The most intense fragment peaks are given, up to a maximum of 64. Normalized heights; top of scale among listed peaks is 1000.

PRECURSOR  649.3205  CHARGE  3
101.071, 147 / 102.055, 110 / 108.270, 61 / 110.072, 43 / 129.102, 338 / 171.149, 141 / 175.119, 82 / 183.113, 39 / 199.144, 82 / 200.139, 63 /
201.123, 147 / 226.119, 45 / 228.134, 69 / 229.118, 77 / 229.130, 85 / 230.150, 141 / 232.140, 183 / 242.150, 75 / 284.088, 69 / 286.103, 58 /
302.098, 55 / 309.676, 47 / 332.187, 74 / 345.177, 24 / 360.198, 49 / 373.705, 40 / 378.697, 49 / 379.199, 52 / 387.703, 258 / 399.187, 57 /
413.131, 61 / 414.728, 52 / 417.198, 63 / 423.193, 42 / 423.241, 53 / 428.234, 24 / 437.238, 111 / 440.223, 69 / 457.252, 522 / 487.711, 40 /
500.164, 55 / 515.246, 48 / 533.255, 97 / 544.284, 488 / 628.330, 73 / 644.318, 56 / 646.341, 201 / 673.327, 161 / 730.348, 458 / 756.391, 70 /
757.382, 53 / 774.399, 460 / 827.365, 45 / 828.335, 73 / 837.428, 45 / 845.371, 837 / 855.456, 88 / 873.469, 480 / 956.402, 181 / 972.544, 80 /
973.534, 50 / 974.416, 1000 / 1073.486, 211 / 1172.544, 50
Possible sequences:
#1 TKDSTIQVVEN(+0.98)GESPQGR (0.99)
Mods: deamidation on N11
Elemental formula: C79H132N24O33
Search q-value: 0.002
Protein: Uromodulin (UMOD, A0ABI7Z939)
Residues whose order the peaks leave open: T1-K2, S4-T5
Peaks accounted for: 101.071 [imm(Q)], 102.055 [imm(E)], 171.149 [VV-CO internal], 175.119 [y1+], 199.144 [VV internal], 200.139 [QV-CO internal], 201.123 [VE-CO internal], 226.119 [PQ internal], 228.134 [QV internal], 229.118 [VE internal], 229.130 [y4++], 230.150 [b2+], 232.140 [y2+], 242.150 [IQ internal], 284.088 [EN(+0.98)G-H2O internal], 302.098 [EN(+0.98)G internal], 345.177 [b3+], 360.198 [y3+], 378.697 [b7-H2O++], 387.703 [b7++], 417.198 [DSTI internal], 423.193 [y8++], 428.234 [b8-H2O++], 437.238 [b8++], 440.223 [y4-NH3+], 457.252 [y4+], 487.711 [y9++], 515.246 [b5-H2O+], 533.255 [b5+], 544.284 [y5+], 628.330 [b6-H2O+], 646.341 [b6+], 673.327 [y6+], 730.348 [y7+], 756.391 [b7-H2O+], 774.399 [b7+], 827.365 [y8-H2O+], 845.371 [y8+], 855.456 [b8-H2O+], 873.469 [b8+], 956.402 [y9-H2O+], 972.544 [b9+], 974.416 [y9+], 1073.486 [y10+], 1172.544 [y11+]

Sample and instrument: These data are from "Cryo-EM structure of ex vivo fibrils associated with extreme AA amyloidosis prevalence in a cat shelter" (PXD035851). This sample is of Felis catus origin. Conditions of this sample: strain: domestic short hair; material: kidney; health: AA amyloidosis with renal failure; setting: animal shelter. The peptides result from digestion with trypsin. Measured on Q Exactive (HCD).